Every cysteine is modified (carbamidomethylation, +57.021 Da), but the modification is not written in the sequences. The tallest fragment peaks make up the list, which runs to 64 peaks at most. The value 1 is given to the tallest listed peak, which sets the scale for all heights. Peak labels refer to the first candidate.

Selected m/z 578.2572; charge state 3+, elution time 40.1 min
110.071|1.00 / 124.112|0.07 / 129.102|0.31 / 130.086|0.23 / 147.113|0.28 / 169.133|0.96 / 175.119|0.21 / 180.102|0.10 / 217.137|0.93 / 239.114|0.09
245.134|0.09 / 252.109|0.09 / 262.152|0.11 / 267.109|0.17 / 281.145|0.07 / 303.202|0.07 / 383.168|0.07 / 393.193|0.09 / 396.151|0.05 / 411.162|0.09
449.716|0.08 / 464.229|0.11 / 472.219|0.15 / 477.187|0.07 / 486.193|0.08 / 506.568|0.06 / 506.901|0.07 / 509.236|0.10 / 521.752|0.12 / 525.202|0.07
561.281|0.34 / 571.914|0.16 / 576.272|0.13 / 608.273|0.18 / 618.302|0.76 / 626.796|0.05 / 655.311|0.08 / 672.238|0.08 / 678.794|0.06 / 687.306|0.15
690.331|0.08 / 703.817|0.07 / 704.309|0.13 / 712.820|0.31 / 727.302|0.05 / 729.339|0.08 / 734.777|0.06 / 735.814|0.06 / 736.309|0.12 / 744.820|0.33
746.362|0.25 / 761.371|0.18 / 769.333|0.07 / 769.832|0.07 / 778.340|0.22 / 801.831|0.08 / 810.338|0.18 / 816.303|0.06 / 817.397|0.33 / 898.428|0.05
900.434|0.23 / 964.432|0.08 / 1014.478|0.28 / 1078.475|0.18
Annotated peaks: 110.071 -> imm H, 175.119 -> y(1), 217.137 -> a(2), 239.114 -> internal-TH, 245.134 -> b(2), 252.109 -> internal-HN, 262.152 -> y(2), 281.145 -> y(5)^2, 393.193 -> y(3), 411.162 -> internal-N(deam)GTH, 464.229 -> y(4), 561.281 -> y(5), 576.272 -> y(11)-64^2, 608.273 -> y(11)^2, 618.302 -> y(6), 655.311 -> y(13)-64^2, 678.794 -> y(13)-17^2, 687.306 -> y(13)^2, 712.820 -> y(14)-64^2, 727.302 -> b(14)-18^2, 729.339 -> y(7)-17, 735.814 -> y(14)-18^2, 736.309 -> b(14)^2, 744.820 -> y(14)^2, 746.362 -> y(7), 769.333 -> b(7), 778.340 -> y(15)-64^2, 801.831 -> y(15)-17^2, 810.338 -> y(15)^2, 817.397 -> y(8), 900.434 -> y(9)-64, 964.432 -> y(9), 1014.478 -> y(10)-64, 1078.475 -> y(10)
Match: IMN(deam)GTHNM(ox)AQGPAMSR [99%]
PTMs: deamidation on N3 and oxidation on M8; Monoisotopic mass: 1731.7491 Da; Mass error: +0.4 ppm; Bonds covered: 14 of 15; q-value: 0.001; Neutral mass: 1731.750 Da; Residues the ladder does not order: G4-T5

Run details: Proteolysis: trypsin. Spectra were acquired by HCD fragmentation; the instrument was Orbitrap Exploris 480.